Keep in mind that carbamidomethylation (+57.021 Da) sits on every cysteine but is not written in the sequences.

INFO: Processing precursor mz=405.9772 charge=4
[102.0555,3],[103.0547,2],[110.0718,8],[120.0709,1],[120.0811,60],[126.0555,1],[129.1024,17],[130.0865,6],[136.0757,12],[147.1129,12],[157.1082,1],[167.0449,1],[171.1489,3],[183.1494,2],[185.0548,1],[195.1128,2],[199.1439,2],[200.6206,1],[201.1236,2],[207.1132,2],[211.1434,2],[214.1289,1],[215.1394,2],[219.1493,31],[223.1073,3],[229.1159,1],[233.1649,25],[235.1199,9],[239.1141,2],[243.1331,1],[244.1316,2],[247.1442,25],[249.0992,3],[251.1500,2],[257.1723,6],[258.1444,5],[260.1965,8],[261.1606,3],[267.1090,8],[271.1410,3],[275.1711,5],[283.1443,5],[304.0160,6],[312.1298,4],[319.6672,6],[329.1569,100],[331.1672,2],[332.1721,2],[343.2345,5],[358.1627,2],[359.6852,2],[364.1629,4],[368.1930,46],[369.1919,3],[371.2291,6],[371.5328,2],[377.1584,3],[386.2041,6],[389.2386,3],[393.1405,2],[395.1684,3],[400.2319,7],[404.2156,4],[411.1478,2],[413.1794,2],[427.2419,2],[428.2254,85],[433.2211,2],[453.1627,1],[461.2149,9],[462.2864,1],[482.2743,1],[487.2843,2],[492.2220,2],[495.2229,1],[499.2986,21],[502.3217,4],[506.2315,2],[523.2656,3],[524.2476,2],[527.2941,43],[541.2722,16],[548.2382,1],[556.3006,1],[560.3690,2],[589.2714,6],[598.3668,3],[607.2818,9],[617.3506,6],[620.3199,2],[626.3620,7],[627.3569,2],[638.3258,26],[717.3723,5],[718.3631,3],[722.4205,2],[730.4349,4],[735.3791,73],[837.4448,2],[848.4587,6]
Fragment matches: immonium E 102.0555; immonium H 110.0718; immonium F 120.0811; y_1-18 129.1024; y_1-17 130.0865; y_1 147.1129; int. VV-28 171.1489; int. IP-28 183.1494; int. PP 195.1128; int. VV 199.1439; int. IP 211.1434; b_2 214.1289; int. VF-28 219.1493; int. FI-28 233.1649; int. PH 235.1199; int. HE-28 239.1141; int. VF 247.1442; int. HE-18 249.0992; y_2-17 258.1444; int. FI 261.1606; int. HE 267.1090; y_4^2 271.1410; y_2 275.1711; b_3-17 312.1298; y_5^2 319.6672; b_3 329.1569; int. PPH 332.1721; int. PHE 364.1629; y_6^2 368.1930; int. HEQ-18 377.1584; y_3-18 386.2041; int. HEQ 395.1684; a_4 400.2319; y_3 404.2156; b_4 428.2254; int. PPHE 461.2149; int. PHEQ 492.2220; a_5 499.2986; y_4-18 523.2656; y_4-17 524.2476; b_5 527.2941; y_4 541.2722; int. PPHEQ 589.2714; a_6 598.3668; y_5-18 620.3199; b_6 626.3620; y_5 638.3258; y_6-18 717.3723; y_6 735.3791; y_7 848.4587
Sequences that fit: {"RGDVVVFIPPHEQK": 0.99}
PTMs: none
Elemental formula: C74H117N21O20
Bonds covered: 12 of 13
Species: Helicobacter cinaedi

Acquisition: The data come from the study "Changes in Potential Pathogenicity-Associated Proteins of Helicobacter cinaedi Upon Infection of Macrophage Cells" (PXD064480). The sample analysed here came from Helicobacter cinaedi CCUG 18818 = ATCC BAA-847. The sample: strain: ATCC BAA-847. The sample was digested using trypsin. Instrument of acquisition: Q Exactive HF.